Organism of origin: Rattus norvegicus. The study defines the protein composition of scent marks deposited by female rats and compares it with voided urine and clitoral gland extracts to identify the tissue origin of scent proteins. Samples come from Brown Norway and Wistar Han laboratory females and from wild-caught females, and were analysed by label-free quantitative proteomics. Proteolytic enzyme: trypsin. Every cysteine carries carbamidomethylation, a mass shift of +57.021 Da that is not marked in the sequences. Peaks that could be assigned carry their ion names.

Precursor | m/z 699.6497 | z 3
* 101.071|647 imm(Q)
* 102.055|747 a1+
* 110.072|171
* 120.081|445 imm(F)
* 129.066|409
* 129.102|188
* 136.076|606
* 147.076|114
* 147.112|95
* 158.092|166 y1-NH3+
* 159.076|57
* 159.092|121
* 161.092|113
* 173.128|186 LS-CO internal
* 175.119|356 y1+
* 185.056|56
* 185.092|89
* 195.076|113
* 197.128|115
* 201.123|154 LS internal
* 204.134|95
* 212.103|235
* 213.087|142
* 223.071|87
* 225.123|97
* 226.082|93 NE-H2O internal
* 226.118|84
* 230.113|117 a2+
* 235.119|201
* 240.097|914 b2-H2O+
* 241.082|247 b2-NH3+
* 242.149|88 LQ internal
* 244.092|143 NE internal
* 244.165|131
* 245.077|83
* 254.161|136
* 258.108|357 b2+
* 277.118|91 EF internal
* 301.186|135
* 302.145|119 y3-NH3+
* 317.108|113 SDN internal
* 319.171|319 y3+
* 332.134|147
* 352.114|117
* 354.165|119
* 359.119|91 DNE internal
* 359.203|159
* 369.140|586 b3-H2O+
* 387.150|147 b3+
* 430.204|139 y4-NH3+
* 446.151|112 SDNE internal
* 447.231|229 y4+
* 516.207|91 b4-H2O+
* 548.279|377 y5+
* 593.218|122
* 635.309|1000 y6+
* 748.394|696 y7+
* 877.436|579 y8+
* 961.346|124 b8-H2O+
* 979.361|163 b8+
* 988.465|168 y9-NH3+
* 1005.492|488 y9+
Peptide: EQEFSDNELQELSTQGSR (prob. 99%)
Mods: none
Molecular formula: C85H133N25O37
Monoisotopic mass: 2095.9294 Da
Explained intensity: 70%
Bond coverage: 11 of 17
Source protein: Clusterin (Clu, P05371)
Location: 22-39
Species: Rattus norvegicus
Order not fixed by the main ion series: E1-Q2, F4-E8, G16-S17